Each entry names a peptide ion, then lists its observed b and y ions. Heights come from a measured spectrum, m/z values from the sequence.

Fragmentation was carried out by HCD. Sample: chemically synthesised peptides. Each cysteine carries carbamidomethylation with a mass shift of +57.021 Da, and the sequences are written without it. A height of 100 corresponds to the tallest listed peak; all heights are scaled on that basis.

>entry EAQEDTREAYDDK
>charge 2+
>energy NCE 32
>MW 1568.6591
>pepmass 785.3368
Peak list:
147.113:50.49 y1
262.140:100.00 y2
377.167:26.76 y3
499.233:24.30 y8++
685.297:16.63 y11++
720.815:31.49 y12++
997.458:37.04 y8
1112.485:28.91 y9
1193.507:29.49 b10
1308.534:82.32 b11
1423.561:35.62 b12
END

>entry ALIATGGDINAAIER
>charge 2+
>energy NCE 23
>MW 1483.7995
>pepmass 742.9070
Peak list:
175.119:6.57 y1
185.128:60.99 b2
298.213:100.00 b3
304.162:19.51 y2
369.250:59.28 b4
417.246:14.36 y3
470.297:34.13 b5
479.751:0.44 y9++
488.283:12.96 y4
508.262:2.73 y10++
527.319:9.69 b6
558.786:24.06 y11++
559.320:10.57 y5
584.340:3.97 b7
594.304:31.57 y12++
650.846:47.73 y13++
673.363:25.24 y6
699.367:7.22 b8
707.388:2.97 y14++
786.447:12.68 y7
812.451:4.37 b9
901.474:9.56 y8
926.494:1.25 b10
958.495:29.49 y9
997.531:3.32 b11
1015.517:80.71 y10
1068.568:2.61 b12
1116.564:70.41 y11
1181.652:1.57 b13
1187.601:51.56 y12
1300.686:5.79 y13
1310.695:0.96 b14
END

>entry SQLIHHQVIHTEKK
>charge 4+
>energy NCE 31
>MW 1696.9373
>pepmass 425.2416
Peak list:
147.113:54.59 y1
216.098:100.00 b2
275.208:29.93 y2
321.682:20.32 y5++
373.880:24.26 y9+++
404.250:13.23 y3
419.567:67.97 y10+++
457.261:24.87 y11+++
494.956:65.04 y12+++
505.298:36.79 y4
560.317:84.08 y9++
628.847:64.65 y10++
642.357:37.26 y5
755.441:18.43 y6
854.509:13.32 y7
END

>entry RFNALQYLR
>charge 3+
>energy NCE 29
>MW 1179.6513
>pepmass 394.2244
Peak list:
175.119:21.62 y1
209.614:1.10 b3++
226.137:1.76 y3++
245.132:2.10 b4++
288.203:10.19 y2
304.177:3.71 b2
418.220:36.40 b3
451.266:42.19 y3
489.257:100.00 b4
579.325:77.10 y4
602.341:19.48 b5
692.409:4.64 y5
730.399:3.04 b6
END

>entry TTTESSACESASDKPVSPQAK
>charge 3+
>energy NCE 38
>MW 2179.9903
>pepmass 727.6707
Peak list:
147.113:13.73 y1
203.103:85.30 b2
218.150:25.12 y2
304.150:2.36 b3
346.208:6.54 y3
363.711:4.24 y7++
427.758:3.40 y8++
433.193:2.34 b4
443.261:92.14 y4
528.788:2.43 y10++
530.293:46.63 y5
564.306:1.64 y11++
607.822:10.17 y12++
629.362:7.17 y6
672.344:5.17 y13++
726.414:100.00 y7
752.359:18.31 y14++
787.878:7.79 y15++
831.394:9.22 y16++
854.509:27.81 y8
874.910:16.46 y17++
939.431:3.77 y18++
969.536:10.75 y9
989.955:3.57 y19++
1056.568:25.32 y10
1127.605:15.39 y11
1214.638:26.27 y12
1343.680:12.48 y13
1503.711:6.17 y14
END

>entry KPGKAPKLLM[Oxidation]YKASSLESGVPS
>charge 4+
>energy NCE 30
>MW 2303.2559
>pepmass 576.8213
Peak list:
106.050:0.72 y1
203.103:100.00 y2
226.155:2.32 b2
283.176:0.72 b3
302.171:0.27 y3
359.193:0.25 y4
410.774:0.72 b8++
411.271:0.97 b4
467.316:1.24 b9++
482.309:1.22 b5
510.634:0.33 b14+++
540.834:0.87 b10++
620.354:4.01 b17+++
622.365:0.98 b11++
649.364:3.17 b18+++
668.371:16.54 b19+++
701.394:2.79 b20+++
721.931:1.33 b13++
765.447:0.96 b14++
808.963:0.90 b15++
863.458:1.59 y16++
865.505:2.34 b16++
930.027:2.72 b17++
973.543:0.80 b18++
1002.053:13.12 b19++
END

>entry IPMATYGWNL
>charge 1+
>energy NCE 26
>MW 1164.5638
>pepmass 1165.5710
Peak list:
413.222:15.08 b4
514.269:51.66 b5
652.309:22.46 y5
677.333:64.84 b6
734.354:47.90 b7
753.357:25.27 y6
824.394:26.17 y7
920.433:100.00 b8
1034.476:81.49 b9
1052.487:57.71 y9
END

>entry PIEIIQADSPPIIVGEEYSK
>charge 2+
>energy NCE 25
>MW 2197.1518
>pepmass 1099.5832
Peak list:
147.113:3.88 y1
211.144:13.95 b2
234.145:7.04 y2
340.187:70.02 b3
397.208:6.98 y3
453.271:100.00 b4
526.251:9.74 y4
566.355:54.15 b5
655.293:4.35 y5
694.413:39.67 b6
712.315:40.19 y6
765.451:31.10 b7
811.383:26.42 y7
880.477:30.10 b8
924.467:23.71 y8
967.509:37.01 b9
1134.604:7.53 y10
1231.657:75.39 y11
1318.689:33.06 y12
1387.783:9.31 b13
1433.716:35.84 y13
1486.852:9.62 b14
1504.753:37.43 y14
1632.812:26.76 y15
1745.896:10.68 y16
END

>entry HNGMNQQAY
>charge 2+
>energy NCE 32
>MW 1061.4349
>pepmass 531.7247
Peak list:
182.081:100.00 y1
220.589:2.90 b4++
252.109:23.93 b2
253.118:38.13 y2
277.611:19.26 b5++
309.131:26.46 b3
341.640:75.88 b6++
405.669:12.48 b7++
440.171:77.98 b4
441.188:22.55 b8++
554.214:62.16 b5
682.273:60.50 b6
810.331:54.54 b7
881.368:22.80 b8
END

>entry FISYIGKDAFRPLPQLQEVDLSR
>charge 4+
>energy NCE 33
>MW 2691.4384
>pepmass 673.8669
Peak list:
175.119:28.54 y1
261.160:32.69 b2
262.151:13.02 y2
348.192:11.88 b3
375.235:45.56 y3
480.261:2.46 y8++
490.262:64.31 y4
503.614:8.00 b13+++
511.255:10.60 b4
589.330:70.56 y5
590.328:16.58 y15+++
592.817:4.53 y10++
624.339:8.61 b5
718.373:100.00 y6
728.071:5.99 y19+++
754.917:76.22 b13++
811.436:20.13 y21+++
846.432:49.17 y7
849.470:7.28 y14++
867.472:90.33 b15++
924.014:17.47 b16++
942.502:9.25 y16++
959.516:17.99 y8
1035.061:10.18 y18++
1052.565:7.92 b18++
END

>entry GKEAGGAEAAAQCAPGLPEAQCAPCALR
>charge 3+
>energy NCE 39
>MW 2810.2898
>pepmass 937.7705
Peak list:
175.119:21.73 y1
186.124:7.13 b2
288.203:5.25 y2
308.665:2.68 y5++
315.166:5.85 b3
359.240:4.84 y3
386.203:10.07 b4
421.704:16.70 b10++
443.225:9.37 b5
457.222:12.77 b11++
500.246:13.44 b6
519.271:2.93 y4
571.283:8.81 b7
601.267:12.85 b13++
616.324:42.90 y5
700.326:4.54 b8
771.363:11.83 b9
842.400:17.74 b10
913.437:15.95 b11
975.450:39.40 y8
985.456:4.95 y18++
1201.527:100.00 b13
1272.564:6.26 b14
1272.582:6.26 y11
END

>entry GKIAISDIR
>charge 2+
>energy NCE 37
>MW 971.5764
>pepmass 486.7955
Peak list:
175.119:18.43 y1
186.124:45.46 b2
288.203:100.00 y2
299.208:15.77 b3
370.245:6.29 b4
403.230:1.96 y3
483.329:1.24 b5
490.262:9.43 y4
603.346:17.71 y5
674.383:55.76 y6
787.467:39.94 y7
END

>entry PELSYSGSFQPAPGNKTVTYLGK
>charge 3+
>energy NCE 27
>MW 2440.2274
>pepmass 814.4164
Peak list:
147.113:5.33 y1
204.134:21.04 y2
227.103:100.00 b2
317.218:11.46 y3
340.187:46.22 b3
427.219:20.45 b4
480.282:7.64 y4
512.295:0.75 y9++
540.806:0.93 y10++
581.329:10.05 y5
589.332:58.74 y11++
590.282:6.08 b5
624.851:3.09 y12++
673.377:43.41 y13++
677.314:7.84 b6
680.398:4.35 y6
734.336:3.31 b7
737.407:3.47 y14++
781.445:7.65 y7
810.941:6.15 y15++
821.368:13.29 b8
854.457:4.82 y16++
881.426:0.87 b17++
882.968:21.62 y17++
909.540:2.45 y8
926.484:34.72 y18++
968.436:4.88 b9
1008.015:21.84 y19++
1023.583:1.66 y9
1051.531:39.38 y20++
1080.605:3.54 y10
1096.495:19.18 b10
1108.073:40.36 y21++
1172.595:10.27 y22++
1177.658:54.98 y11
1248.695:5.18 y12
1264.584:5.88 b12
1345.747:41.09 y13
1473.806:1.40 y14
1620.874:1.20 y15
END